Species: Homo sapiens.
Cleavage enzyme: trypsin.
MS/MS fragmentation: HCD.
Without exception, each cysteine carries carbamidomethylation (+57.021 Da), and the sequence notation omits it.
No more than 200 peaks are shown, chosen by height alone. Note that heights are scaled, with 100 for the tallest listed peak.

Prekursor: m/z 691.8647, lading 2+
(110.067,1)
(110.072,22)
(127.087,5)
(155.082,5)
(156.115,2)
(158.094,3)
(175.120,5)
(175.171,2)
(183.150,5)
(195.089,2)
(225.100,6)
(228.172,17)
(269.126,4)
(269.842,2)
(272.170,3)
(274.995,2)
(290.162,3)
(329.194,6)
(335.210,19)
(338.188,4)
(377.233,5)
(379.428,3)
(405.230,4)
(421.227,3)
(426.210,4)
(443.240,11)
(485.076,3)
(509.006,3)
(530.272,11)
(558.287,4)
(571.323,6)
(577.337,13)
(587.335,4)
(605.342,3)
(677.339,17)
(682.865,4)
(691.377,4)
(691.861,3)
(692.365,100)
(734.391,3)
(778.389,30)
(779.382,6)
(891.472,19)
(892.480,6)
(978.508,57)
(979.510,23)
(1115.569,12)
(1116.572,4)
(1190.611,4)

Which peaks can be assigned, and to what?
y1 +R at 175.120, y4 +PNG at 443.240, y5 +S at 530.272, y6 +F at 677.339, y7 +T at 778.389, y8 +L at 891.472, y9 +S at 978.508, y10 +H at 1115.569, y10(2+) at 558.287, b2 +GP at 155.082, b4 +IH at 405.230, b6 +SL at 605.342, y1-NH3 at 158.094, y4-NH3 at 426.210, b6-H2O at 587.335, b12-H2O at 1190.611, a2 at 127.087, a4 at 377.233, precursor-H2O(2+) at 682.865, HS internal at 225.100, PNG internal at 269.126, immonium H at 110.072, y8 isotope at 892.480, y9 isotope at 979.510, y10 isotope at 1116.572

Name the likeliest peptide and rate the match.
* GPIHSLTFSPNGR [0.99]

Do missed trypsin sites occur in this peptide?
No missed cleavages.

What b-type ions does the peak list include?
b2, b4 and b6.